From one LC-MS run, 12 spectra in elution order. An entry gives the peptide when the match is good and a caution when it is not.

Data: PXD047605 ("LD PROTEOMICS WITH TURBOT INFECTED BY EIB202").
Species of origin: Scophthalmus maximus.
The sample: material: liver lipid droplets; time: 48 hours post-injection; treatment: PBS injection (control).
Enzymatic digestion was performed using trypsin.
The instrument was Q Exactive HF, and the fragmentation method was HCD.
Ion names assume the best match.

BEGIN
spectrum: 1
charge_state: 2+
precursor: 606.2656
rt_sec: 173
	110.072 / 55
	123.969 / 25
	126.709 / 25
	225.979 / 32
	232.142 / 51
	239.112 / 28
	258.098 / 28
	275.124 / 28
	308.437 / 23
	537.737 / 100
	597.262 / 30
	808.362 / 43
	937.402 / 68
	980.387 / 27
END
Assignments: 232.142 = y2; 808.362 = y8; 937.402 = y9; 537.737 = y10^2+; 275.124 = b2; 980.387 = b9; 597.262 = precursor-H2O^2+; 110.072 = imm H
Candidate: HHEASTAMDGR (probable, 90%)
Molecular formula: C47H74N18O18S | Stretches of unproven order: A4-D9, G10-R11

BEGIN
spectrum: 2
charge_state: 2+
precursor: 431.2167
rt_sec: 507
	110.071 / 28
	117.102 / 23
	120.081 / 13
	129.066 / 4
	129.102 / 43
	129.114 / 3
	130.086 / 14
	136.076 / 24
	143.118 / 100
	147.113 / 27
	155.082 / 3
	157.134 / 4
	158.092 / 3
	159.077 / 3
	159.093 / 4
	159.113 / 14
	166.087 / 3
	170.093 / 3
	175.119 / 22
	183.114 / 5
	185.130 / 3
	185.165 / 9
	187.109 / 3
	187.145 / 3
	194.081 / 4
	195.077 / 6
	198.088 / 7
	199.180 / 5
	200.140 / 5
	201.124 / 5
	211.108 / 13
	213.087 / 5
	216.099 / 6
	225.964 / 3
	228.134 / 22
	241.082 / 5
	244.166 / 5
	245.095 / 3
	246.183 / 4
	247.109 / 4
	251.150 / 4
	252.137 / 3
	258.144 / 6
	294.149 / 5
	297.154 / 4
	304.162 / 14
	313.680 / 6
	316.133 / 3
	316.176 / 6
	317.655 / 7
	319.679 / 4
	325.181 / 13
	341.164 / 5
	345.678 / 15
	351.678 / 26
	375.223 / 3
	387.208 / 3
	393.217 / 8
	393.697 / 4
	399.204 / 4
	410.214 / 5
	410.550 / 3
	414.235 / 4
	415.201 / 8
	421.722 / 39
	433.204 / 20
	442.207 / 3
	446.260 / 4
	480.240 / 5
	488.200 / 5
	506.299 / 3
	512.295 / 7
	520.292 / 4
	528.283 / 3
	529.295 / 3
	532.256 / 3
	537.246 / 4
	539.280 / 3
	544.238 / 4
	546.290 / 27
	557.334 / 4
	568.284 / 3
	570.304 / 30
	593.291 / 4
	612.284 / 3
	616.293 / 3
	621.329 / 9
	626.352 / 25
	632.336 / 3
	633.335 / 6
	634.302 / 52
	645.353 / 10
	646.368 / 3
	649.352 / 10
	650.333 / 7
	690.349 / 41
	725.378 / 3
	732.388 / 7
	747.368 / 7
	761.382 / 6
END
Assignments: 147.113 = y1; 294.149 = y2; 537.246 = y4; 634.302 = y5; 317.655 = y5^2+; 228.134 = b2; 325.181 = b3; 568.284 = b5; 129.102 = y1-H2O; 130.086 = y1-NH3; 570.304 = y5-CH4SO; 211.108 = b2-NH3; 200.140 = a2; 159.093 = imm W
Candidate: VQPGWM[Oxidation]K (unlikely, 30%)
Probable second peptide in the scan: QSVLEER (2+), giving 175.119 = y1; 216.099 = b2; 304.162 = y2; 433.204 = y3; 546.290 = y4; 645.353 = y5; 732.388 = y6

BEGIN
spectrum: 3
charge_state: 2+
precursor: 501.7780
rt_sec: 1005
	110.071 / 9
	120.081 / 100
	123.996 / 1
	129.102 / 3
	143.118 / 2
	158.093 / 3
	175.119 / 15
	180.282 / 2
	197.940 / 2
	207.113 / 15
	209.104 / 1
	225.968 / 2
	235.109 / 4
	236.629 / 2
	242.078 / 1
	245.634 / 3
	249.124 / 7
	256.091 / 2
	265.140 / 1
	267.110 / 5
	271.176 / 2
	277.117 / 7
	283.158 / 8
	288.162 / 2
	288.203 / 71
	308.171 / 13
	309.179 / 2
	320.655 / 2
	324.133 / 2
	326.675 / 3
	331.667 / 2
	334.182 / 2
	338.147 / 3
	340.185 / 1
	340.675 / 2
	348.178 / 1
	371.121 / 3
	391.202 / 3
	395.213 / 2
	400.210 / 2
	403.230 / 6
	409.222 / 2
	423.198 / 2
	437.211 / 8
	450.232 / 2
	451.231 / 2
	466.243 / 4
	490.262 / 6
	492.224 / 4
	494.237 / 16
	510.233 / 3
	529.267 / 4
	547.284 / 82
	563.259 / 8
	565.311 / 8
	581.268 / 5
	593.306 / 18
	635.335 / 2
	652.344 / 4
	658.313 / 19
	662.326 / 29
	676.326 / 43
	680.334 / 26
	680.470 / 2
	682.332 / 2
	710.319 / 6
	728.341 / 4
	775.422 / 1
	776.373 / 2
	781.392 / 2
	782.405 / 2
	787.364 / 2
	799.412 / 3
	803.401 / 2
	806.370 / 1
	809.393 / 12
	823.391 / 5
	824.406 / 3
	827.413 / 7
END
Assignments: none made
Candidate: unassigned
A peptide near this m/z would explain some peaks: VAHEGVSFEGSDIR (3+), giving 175.119 = y1; 288.203 = y2; 308.171 = b3; 403.230 = y3; 437.211 = b4; 490.262 = y4; 494.237 = b5; 547.284 = y5; 593.306 = b6; 676.326 = y6; 680.334 = b7; 823.391 = y7

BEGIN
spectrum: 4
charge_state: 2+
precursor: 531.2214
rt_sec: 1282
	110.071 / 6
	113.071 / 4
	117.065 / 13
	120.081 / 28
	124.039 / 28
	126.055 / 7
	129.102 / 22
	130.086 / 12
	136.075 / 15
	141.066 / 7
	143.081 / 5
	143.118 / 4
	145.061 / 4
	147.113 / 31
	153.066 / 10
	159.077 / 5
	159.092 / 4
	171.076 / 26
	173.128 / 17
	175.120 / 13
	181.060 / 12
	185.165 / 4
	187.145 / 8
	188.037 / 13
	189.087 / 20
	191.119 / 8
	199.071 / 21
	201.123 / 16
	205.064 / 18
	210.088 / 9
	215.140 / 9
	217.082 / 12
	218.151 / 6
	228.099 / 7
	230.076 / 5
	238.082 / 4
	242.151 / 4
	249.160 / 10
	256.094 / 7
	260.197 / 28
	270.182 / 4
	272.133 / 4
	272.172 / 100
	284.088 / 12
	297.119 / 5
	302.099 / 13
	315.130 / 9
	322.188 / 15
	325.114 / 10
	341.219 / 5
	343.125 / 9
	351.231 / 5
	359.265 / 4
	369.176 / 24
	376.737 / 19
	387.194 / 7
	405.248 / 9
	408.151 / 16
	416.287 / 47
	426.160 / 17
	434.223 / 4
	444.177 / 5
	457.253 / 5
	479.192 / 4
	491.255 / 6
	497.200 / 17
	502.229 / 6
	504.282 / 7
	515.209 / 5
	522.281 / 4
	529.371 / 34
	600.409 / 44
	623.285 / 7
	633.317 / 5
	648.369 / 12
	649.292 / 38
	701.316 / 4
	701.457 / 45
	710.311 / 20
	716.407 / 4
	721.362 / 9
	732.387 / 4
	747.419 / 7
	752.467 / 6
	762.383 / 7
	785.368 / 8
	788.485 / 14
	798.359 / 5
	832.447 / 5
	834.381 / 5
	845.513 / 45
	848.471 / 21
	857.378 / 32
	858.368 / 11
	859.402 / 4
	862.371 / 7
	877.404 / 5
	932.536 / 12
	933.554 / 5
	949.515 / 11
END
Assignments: 175.120 = y1; 322.188 = y2; 623.285 = y5; 710.311 = y6; 857.378 = y7; 205.064 = b2; 141.066 = b2-CH4SO; 120.081 = imm F
Candidate: GM[Oxidation]FSADDFR (likely, 75%)
Probable second peptide in the scan: ESGSTAIGVLK (2+), giving 147.113 = y1; 217.082 = b2; 260.197 = y2; 359.265 = y3; 416.287 = y4; 529.371 = y5; 600.409 = y6; 701.457 = y7; 788.485 = y8; 845.513 = y9; 932.536 = y10

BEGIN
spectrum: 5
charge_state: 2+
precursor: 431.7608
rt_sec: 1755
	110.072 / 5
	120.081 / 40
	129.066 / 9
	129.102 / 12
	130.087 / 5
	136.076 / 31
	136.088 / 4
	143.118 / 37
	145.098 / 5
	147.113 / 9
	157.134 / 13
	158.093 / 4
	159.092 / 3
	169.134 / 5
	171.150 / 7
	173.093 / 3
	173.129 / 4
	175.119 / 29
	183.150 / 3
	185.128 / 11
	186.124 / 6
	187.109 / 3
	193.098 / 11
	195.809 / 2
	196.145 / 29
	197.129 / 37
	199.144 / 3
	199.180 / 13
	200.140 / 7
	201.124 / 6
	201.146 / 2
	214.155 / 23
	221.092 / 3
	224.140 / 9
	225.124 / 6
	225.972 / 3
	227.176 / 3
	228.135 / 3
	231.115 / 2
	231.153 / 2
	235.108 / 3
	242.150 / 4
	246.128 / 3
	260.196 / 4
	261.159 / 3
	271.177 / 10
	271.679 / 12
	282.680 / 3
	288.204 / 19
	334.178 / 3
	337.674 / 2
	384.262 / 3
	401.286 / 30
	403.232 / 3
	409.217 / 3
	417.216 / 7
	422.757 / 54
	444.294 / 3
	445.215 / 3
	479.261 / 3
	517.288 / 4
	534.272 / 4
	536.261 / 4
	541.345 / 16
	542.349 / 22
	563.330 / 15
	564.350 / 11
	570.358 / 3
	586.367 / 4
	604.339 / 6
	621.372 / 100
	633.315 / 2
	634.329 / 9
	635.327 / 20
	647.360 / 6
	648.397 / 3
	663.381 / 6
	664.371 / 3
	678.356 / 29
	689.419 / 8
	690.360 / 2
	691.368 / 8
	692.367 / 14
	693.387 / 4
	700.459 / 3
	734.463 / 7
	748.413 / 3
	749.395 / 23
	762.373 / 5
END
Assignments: 175.119 = y1; 288.204 = y2; 401.286 = y3; 564.350 = y4; 282.680 = y4^2+; 621.372 = y5; 734.463 = y6; 242.150 = b2; 158.093 = y1-NH3; 384.262 = y3-NH3; 604.339 = y5-NH3; 224.140 = b2-H2O; 225.124 = b2-NH3; 445.215 = b4-NH3; 214.155 = a2; 271.177 = a3; 422.757 = precursor-H2O^2+; 334.178 = int IGY; 136.076 = imm Y
Candidate: QIGYILR (probable, 95%)
Molecular formula: C40H67N11O10 | Stretches of unproven order: none

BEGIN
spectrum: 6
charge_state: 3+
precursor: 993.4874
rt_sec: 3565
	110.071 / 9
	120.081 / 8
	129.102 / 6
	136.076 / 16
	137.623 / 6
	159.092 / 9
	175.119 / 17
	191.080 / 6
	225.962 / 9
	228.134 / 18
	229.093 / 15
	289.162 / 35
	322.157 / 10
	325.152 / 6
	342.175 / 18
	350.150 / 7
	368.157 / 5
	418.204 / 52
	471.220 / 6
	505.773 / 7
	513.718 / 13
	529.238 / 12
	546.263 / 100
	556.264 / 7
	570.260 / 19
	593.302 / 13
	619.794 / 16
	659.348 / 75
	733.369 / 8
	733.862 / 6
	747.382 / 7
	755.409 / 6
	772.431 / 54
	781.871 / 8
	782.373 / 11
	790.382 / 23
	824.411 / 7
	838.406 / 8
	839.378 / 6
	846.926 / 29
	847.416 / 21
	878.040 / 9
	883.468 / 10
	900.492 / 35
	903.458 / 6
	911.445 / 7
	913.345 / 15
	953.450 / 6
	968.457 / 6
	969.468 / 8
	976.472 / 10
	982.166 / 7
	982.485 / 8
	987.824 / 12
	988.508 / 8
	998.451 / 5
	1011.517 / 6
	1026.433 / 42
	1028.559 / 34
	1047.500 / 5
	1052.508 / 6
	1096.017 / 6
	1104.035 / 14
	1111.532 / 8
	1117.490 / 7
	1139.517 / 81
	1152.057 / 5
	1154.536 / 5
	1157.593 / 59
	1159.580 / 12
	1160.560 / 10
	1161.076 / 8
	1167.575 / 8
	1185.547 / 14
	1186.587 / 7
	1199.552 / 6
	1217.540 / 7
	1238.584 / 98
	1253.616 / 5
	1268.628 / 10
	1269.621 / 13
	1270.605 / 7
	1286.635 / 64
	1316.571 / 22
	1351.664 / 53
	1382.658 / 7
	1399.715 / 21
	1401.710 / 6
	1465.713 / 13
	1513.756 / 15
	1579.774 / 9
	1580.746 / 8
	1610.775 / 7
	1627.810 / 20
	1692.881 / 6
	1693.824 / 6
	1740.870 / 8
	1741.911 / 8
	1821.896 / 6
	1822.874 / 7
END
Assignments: none made
Candidate: unidentified

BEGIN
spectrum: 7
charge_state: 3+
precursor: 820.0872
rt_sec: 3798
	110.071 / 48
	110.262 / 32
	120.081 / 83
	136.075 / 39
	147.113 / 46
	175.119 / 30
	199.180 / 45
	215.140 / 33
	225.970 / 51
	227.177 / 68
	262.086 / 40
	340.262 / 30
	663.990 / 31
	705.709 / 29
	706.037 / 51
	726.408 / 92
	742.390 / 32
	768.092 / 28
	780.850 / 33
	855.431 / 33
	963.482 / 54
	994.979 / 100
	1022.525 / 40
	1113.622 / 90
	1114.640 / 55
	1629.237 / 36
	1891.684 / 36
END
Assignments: none made
Candidate: not identified

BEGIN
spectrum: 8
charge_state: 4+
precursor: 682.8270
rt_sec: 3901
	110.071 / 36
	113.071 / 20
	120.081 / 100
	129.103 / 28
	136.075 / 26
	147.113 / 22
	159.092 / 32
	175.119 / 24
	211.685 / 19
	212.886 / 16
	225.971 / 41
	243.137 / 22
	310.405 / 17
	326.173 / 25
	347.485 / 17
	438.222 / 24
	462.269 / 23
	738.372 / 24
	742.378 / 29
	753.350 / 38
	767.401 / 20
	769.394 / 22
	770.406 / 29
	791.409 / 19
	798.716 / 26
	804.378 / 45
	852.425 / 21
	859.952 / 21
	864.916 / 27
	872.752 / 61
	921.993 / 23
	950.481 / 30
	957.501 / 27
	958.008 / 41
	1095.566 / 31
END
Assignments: none made
Candidate: no confident match

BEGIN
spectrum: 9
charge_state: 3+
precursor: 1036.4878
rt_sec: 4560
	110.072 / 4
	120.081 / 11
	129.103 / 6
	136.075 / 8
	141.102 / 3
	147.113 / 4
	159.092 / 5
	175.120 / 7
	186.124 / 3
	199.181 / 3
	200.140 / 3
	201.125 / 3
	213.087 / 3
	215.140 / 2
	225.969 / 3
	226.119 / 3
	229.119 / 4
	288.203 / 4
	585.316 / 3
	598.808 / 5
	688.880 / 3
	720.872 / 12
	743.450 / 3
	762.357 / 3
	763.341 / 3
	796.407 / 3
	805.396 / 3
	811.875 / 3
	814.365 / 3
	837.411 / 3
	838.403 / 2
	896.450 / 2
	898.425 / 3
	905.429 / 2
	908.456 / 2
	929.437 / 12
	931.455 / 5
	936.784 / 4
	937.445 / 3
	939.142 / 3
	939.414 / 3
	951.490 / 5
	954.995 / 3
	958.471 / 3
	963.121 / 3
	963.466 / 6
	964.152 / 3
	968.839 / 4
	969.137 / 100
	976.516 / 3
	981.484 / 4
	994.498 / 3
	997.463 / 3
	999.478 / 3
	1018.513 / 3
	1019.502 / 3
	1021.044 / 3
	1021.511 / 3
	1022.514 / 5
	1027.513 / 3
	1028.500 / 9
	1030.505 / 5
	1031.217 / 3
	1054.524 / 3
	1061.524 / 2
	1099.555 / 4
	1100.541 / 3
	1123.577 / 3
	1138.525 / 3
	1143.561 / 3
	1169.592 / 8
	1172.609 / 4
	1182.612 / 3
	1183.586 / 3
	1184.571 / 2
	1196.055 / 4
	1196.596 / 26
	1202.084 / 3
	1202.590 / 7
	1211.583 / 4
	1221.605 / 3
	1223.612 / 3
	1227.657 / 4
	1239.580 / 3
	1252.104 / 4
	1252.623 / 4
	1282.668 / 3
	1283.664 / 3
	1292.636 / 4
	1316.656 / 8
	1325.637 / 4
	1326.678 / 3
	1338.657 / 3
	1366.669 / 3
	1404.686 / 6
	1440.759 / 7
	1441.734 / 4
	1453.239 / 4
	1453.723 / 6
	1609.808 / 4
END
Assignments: none made
Candidate: unknown

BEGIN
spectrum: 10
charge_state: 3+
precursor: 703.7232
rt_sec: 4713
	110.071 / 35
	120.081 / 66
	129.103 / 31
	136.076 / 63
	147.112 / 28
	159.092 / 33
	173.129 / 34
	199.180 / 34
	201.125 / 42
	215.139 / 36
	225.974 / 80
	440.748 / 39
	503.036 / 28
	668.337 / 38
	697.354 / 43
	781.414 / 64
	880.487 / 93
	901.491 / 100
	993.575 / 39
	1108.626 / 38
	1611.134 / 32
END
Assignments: none made
Candidate: unidentified

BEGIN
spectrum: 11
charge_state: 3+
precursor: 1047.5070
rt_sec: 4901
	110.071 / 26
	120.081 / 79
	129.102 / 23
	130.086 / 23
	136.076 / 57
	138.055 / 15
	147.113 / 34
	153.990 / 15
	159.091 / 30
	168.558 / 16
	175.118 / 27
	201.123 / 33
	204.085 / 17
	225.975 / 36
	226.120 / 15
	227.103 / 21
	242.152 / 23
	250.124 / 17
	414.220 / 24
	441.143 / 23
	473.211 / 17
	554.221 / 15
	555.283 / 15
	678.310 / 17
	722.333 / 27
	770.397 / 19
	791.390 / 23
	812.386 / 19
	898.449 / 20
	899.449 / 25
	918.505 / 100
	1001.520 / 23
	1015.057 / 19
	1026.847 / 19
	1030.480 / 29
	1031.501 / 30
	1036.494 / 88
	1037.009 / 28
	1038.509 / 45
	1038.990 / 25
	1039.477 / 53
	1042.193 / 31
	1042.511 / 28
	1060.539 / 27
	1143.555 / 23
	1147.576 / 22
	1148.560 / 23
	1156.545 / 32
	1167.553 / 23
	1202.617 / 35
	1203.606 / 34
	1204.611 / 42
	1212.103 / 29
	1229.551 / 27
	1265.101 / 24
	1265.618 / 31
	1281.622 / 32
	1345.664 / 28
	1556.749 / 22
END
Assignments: none made
Candidate: unassigned

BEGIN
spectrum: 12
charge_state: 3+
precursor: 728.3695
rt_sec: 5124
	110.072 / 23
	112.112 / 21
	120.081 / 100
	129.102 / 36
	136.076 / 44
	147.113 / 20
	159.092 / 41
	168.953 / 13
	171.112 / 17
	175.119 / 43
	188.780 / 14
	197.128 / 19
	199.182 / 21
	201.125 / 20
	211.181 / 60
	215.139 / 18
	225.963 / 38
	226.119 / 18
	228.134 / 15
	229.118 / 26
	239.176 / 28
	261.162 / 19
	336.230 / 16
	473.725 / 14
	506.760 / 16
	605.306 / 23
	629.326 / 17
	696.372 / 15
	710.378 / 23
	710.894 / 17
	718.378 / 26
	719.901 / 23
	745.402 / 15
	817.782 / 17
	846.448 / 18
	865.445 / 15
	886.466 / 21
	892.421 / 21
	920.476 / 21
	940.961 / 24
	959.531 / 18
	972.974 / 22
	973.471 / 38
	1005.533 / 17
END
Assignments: none made
Candidate: unassigned